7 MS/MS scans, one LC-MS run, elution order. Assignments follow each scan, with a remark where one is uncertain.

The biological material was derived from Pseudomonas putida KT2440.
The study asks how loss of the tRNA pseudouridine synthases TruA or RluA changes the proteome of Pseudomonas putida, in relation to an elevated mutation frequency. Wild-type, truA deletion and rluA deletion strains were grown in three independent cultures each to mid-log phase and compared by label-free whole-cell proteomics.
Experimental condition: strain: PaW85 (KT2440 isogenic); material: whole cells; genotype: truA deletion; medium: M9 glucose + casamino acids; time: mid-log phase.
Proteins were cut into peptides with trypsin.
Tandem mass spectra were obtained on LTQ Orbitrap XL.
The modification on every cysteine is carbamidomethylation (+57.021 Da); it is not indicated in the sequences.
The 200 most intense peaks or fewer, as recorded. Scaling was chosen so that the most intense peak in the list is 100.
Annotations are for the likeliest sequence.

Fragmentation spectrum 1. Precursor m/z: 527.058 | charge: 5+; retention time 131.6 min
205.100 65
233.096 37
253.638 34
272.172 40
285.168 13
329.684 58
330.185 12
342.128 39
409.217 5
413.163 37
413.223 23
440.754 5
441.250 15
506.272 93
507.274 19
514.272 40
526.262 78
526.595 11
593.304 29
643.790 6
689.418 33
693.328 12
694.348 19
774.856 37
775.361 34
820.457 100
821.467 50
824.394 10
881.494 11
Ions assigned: y5²⁺ at 329.68 | y2 at 272.17 | b4 at 514.27 | y12²⁺ at 774.86 | y12²⁺ iso1 at 775.36 | b5-H2O at 593.30 | b3 at 413.22 | b2 at 285.17 | y5²⁺ iso1 at 330.19 | y11²⁺ at 693.33 | y13²⁺ at 824.39 | y10²⁺ at 643.79
Call: RQQTPADWVYVNHFDDTREPR via the M+1 peak (90%)
Molecular formula: C115H168N36O36
Explained intensity: 33%
From protein: endopeptidase La (PP_0680, Q88Q18)

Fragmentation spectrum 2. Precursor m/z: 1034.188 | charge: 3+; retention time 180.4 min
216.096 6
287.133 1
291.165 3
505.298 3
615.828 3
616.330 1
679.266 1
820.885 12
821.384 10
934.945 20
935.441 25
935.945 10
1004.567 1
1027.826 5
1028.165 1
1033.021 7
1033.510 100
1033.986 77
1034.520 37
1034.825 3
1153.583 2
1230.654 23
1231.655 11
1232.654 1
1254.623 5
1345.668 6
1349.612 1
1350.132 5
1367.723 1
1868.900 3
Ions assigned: precursor³⁺ at 1033.51 | b15²⁺ iso1 at 935.44 | y12 at 1230.65 | b15²⁺ at 934.95 | b13²⁺ at 820.89 | y12 iso1 at 1231.66 | b13²⁺ iso1 at 821.38 | b15²⁺ iso2 at 935.95 | y13 at 1345.67 | precursor-NH3³⁺ at 1027.83 | y12²⁺ at 615.83 | y3 at 291.17 | y5 at 505.30 | b15 at 1868.90 | y12²⁺ iso1 at 616.33 | y10 at 1004.57 | precursor-NH3³⁺ iso1 at 1028.17 | y12 iso2 at 1232.65
Call: AISNWYKDRYEVDIDPESEAIVTIGSK via the M+2 peak (60%)

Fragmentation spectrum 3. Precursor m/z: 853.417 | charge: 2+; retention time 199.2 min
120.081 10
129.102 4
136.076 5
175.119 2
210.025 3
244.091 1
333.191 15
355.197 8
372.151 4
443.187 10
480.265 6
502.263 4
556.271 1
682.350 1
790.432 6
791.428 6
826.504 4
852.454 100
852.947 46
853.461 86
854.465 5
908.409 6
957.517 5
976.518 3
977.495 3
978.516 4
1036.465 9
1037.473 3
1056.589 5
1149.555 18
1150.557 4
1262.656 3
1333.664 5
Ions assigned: y10 at 1149.56 | b4 at 443.19 | Imm-F at 120.08 | y9 at 1036.47 | y8 at 908.41 | y12 at 1333.66 | y10 iso1 at 1150.56 | b3 at 372.15 | y9 iso1 at 1037.47 | y1 at 175.12 | b2 at 244.09 | b5 at 556.27
Call: NEQAIIQAAEDEFAR via the M+1 peak (99%)
Molecular formula: C72H113N21O27
Explained intensity: 19%
From protein: Transcriptional regulator, TetR family (PP_0594, Q88QA0)

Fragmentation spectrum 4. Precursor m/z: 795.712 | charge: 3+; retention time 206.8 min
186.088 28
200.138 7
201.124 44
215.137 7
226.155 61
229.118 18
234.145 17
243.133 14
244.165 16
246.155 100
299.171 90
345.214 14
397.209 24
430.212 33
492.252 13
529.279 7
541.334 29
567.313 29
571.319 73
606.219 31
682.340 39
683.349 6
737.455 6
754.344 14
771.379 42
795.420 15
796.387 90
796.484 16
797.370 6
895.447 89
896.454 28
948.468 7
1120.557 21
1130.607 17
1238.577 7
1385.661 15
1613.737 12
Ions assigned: b3 at 299.17 | y8 at 895.45 | internal DI-CO at 201.12 | b7 at 771.38 | y6 at 682.34 | b4 at 430.21 | internal PMFDD at 606.22 | y5 at 567.31 | y8 iso1 at 896.45 | b2 at 186.09 | y3 at 397.21 | internal DI at 229.12 | y2 at 234.15 | y12 at 1385.66 | b7-NH3 at 754.34 | y14 at 1613.74 | b5 at 529.28 | y11 at 1238.58 | y6 iso1 at 683.35
Call: NAIMVNQPMFDDIVNN(+0.98)GLYSK via the M+1 peak (90%)
Molecular formula: C104H162N26O34S2
Explained intensity: 53%
From protein: Cytochrome C (PP_1659, Q88MB5)

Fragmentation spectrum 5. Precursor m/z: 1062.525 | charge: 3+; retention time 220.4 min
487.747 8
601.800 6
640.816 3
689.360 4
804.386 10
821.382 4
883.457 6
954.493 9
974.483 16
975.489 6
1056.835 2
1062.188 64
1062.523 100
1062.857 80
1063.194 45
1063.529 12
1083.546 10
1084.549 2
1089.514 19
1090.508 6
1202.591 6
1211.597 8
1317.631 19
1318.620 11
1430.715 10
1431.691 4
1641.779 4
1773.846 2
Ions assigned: precursor³⁺ iso1 at 1062.52 | precursor³⁺ iso2 at 1062.86 | precursor³⁺ at 1062.19 | precursor³⁺ iso3 at 1063.19 | y10 at 1089.51 | y12 at 1317.63 | y9 at 974.48 | b10 at 1083.55 | y7 at 804.39 | y13 at 1430.72 | b9 at 954.49 | b11 at 1211.60 | y9²⁺ at 487.75 | y10 iso1 at 1090.51 | y11²⁺ at 601.80 | y11 at 1202.59 | b8 at 883.46 | y9 iso1 at 975.49 | b15²⁺ at 821.38 | b15 at 1641.78 | y6 at 689.36 | b12-H2O²⁺ at 640.82 | y16 at 1773.85 | b10 iso1 at 1084.55
Call: GVVNREDLAEQSIDDLLDIDGIDEERAGK via the M+1 peak (90%)
Molecular formula: C132H218N38O53
Explained intensity: 94%
From protein: Transcription termination/antitermination protein NusA (nusA, Q88DV6)

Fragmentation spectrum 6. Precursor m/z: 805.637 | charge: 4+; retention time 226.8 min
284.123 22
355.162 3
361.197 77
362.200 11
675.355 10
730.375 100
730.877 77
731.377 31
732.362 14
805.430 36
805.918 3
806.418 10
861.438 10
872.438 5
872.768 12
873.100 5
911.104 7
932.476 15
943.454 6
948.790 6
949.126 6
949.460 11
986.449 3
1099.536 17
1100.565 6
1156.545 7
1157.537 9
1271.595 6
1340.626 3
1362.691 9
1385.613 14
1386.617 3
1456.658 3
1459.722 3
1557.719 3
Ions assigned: y12²⁺ at 730.38 | y12²⁺ iso1 at 730.88 | y2 at 361.20 | y12²⁺ iso2 at 731.38 | b3-H2O at 284.12 | y7 at 932.48 | y22³⁺ iso1 at 872.77 | y2 iso1 at 362.20 | y24³⁺ iso2 at 949.46 | y6 at 861.44 | y5 at 675.36 | y11 at 1362.69 | y24³⁺ iso1 at 949.13 | y24³⁺ at 948.79 | b23²⁺ at 1271.60 | y22³⁺ at 872.44 | y22³⁺ iso2 at 873.10 | b4-H2O at 355.16 | y13-NH3 at 1557.72 | y12 at 1459.72
Call: EATANDGLDELREDLDPPGYLAWAKDWR via the M+3 peak (85%)
Molecular formula: C142H210N38O48
Explained intensity: 75%
From protein: Homocysteine S-methyltransferase family protein (PP_0658, Q88Q40)

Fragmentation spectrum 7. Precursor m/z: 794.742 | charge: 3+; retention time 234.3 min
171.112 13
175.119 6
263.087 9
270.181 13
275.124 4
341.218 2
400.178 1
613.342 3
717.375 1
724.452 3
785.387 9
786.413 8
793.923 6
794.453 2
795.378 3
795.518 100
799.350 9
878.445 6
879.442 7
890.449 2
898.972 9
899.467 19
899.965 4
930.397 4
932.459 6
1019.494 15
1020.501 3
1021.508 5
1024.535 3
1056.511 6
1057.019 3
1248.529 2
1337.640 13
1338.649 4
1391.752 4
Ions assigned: y16²⁺ iso1 at 899.47 | b3 at 270.18 | b2 at 171.11 | y16²⁺ at 898.97 | y2 at 263.09 | b9-NH3 iso1 at 879.44 | y19²⁺ at 1056.51 | b9-NH3 at 878.45 | b14 at 1391.75 | y16²⁺ iso2 at 899.97 | y19²⁺ iso1 at 1057.02 | b19²⁺ at 1024.54 | b4 at 341.22 | y16-NH3²⁺ at 890.45
Call: GLVAEDPGRVAQVVKDWINADE via the M+1 peak (90%)
Molecular formula: C104H165N29O35
Explained intensity: 32%
From protein: Flagellar M-ring protein (fliF, Q88ET4)